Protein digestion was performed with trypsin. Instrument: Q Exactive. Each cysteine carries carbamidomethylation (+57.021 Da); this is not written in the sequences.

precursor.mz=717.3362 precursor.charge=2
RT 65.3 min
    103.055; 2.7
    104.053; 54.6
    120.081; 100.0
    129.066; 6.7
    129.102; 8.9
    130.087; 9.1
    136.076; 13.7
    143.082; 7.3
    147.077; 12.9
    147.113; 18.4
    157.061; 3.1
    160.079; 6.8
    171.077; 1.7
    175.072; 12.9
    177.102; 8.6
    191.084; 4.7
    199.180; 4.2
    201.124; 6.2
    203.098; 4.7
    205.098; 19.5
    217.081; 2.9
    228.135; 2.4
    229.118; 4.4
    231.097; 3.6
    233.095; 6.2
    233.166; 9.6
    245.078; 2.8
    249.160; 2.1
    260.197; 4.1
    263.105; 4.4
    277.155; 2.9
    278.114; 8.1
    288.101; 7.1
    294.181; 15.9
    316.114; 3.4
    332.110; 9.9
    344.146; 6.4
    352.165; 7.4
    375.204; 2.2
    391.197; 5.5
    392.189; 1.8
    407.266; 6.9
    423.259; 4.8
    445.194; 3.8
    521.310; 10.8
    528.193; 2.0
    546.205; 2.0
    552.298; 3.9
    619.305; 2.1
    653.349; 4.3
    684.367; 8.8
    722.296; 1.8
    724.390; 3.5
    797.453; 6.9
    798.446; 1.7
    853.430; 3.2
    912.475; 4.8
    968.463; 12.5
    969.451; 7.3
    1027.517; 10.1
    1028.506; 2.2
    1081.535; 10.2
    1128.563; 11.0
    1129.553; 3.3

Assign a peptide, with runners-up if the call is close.
SSMTDDLYNLFK 99%

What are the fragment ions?
104.053 M immonium
120.081 F immonium
129.102 y1-H2O+
130.087 y1-NH3+
136.076 Y immonium
147.077 a2+
147.113 y1+
157.061 b2-H2O+
175.072 b2+
201.124 int DL-CO
217.081 int TD
228.135 int NL
229.118 int DL
233.095 int MT
277.155 y2-NH3+
278.114 a3+
288.101 b3-H2O+
294.181 y2+
332.110 int TDD
344.146 int DDL
375.204 int NLF
391.197 int LYN
407.266 y3+
445.194 int TDDL
521.310 y4+
684.367 y5+
797.453 y6+
912.475 y7+
1027.517 y8+
1128.563 y9+

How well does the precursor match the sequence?
The theoretical m/z is 717.3345, which gives an error of +2.4 ppm.